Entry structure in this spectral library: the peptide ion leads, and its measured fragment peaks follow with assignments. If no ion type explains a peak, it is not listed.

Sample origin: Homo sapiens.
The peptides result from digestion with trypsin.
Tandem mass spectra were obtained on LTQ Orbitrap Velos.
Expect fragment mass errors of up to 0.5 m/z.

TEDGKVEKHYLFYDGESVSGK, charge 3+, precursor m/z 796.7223
-----
650.88 100 [b11++]
1088.33 99 [y10]
941.27 70 [y9]
724.20 68 [b12++]
594.39 62 [b10++]
863.55 59 [b14++]
1201.39 58 [y11]
720.30 55 [y19+++]
1049.56 53 [b18++]
663.16 48 [y7]
751.18 45 [y13++]
929.61 43 [y16++]
778.14 39 [y8]
1022.31 38 [y18++]
1089.27 37 [y10 iso1]
1079.76 36 [y19++]
759.26 30 [b7]
1202.48 28 [y11 iso1]
1364.48 23 [y12]
681.83 23 [y18+++]
956.66 20 [b16++]
1093.17 20 [b19++]
887.38 19 [b8]
879.92 15 [y15++]
1006.42 14 [b9-H2O]
664.32 14 [y7 iso1]
715.43 11 [b12-H2O++]
942.45 10 [y9 iso1]
231.07 10 [b2]
888.26 9 [b8 iso1]
641.82 9 [b11-H2O++]
1040.48 9 [b18-H2O++]
-----
How sure: 0.99

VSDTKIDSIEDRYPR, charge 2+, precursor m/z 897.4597
-----
746.78 100 [y12++]
591.34 78 [y4]
759.34 66 [b7]
1035.37 63 [y8]
1203.35 47 [b11]
1017.37 30 [y8-H2O]
888.24 29 [parent-H2O++]
1036.38 24 [y8 iso1]
1204.38 21 [b11 iso1]
592.49 17 [y4 iso1]
706.38 15 [y5]
1018.43 13 [y8-H2O iso1]
435.28 12 [y3]
574.30 11 [y4-NH3]
531.12 11 [b5]
818.34 10 [y6-NH3 or a8]
1359.65 10 [b12]
696.26 9 [y11++]
573.19 7 [y4-H2O]
959.50 5 [b9]
514.33 5 [b5-NH3]
626.37 4 [b6-H2O]
846.50 4 [b8]
707.47 4 [y5 iso1]
-----
How sure: 0.99

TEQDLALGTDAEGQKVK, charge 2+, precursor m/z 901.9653
-----
1032.38 100 [y10]
1145.51 62 [y11]
1216.50 50 [y12]
759.32 46 [y7]
1033.44 38 [y10 iso1]
559.26 21 [y5]
786.98 21 [y15++]
874.46 19 [y8]
1329.58 19 [y13]
658.25 18 [b6]
1146.57 16 [y11 iso1]
1014.34 14 [y10-H2O]
975.32 14 [y9]
1217.51 13 [y12 iso1]
771.40 12 [b7]
640.18 11 [b6-H2O]
893.10 11 [parent-H2O++]
665.44 9 [y13++]
760.37 9 [y7 iso1]
753.20 9 [b7-H2O]
722.78 6 [y14++]
1127.48 6 [y11-H2O]
1330.43 5 [y13 iso1]
875.34 5 [y8 iso1]
560.26 5 [y5 iso1]
587.08 5 [b5]
772.52 5 [b7 iso1]
630.24 5 [a6]
569.22 4 [b5-H2O]
1128.34 4 [y11-H2O iso1]
688.38 4 [y6]
-----
How sure: 0.99

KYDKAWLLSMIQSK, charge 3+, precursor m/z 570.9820
-----
792.01 100 [y13++]
693.26 96 [y6]
806.34 36 [y7]
509.72 32 [b8++]
606.30 27 [y5 or b5]
453.35 20 [b7++]
694.27 15 [y6 iso1]
710.34 15 [y12++]
475.15 14 [y4]
553.24 11 [y9++ or b9++]
919.40 9 [y8]
783.08 9 [b13++ or y13-H2O++]
807.27 8 [y7 iso1]
905.44 6 [b7]
234.14 5 [y2]
460.33 4 [y8++]
396.63 3 [b6++]
344.11 3 [y3-H2O]
476.29 3 [y4 iso1]
-----
How sure: 0.99

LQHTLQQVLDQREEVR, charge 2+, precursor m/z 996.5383
-----
816.32 100 [y6]
1176.55 66 [b10]
799.35 38 [y6-NH3]
798.42 38 [y13-H2O++ or y6-H2O]
987.72 30 [parent-H2O++]
817.47 27 [y6 iso1]
1718.74 25 [b14]
1177.47 14 [b10 iso1]
800.49 9 [y6-NH3 iso1]
914.34 8 [y7-NH3]
1818.89 8 [b15 iso1]
1719.81 7 [b14 iso1]
849.42 7 [b7]
1817.77 7 [b15]
930.44 6 [b8-H2O]
875.77 5 [y14++]
1061.45 5 [b9]
1026.40 5 [y8-H2O]
532.24 4 [y4]
593.33 4 [b5]
-----
How sure: 0.99

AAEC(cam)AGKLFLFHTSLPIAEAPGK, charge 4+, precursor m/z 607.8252
-----
823.82 100 [b15++]
929.12 40 [b17++]
572.31 40 [y6]
391.74 35 [y8++]
814.67 20 [y15++]
758.45 12 [b14-H2O++]
501.24 10 [y5]
767.68 9 [b14++]
573.33 7 [y6 iso1]
372.19 6 [y4]
685.48 6 [y7]
741.08 3 [y14++]
301.14 3 [y3]
502.11 2 [y5 iso1]
373.16 2 [y4 iso1]
-----
How sure: 0.99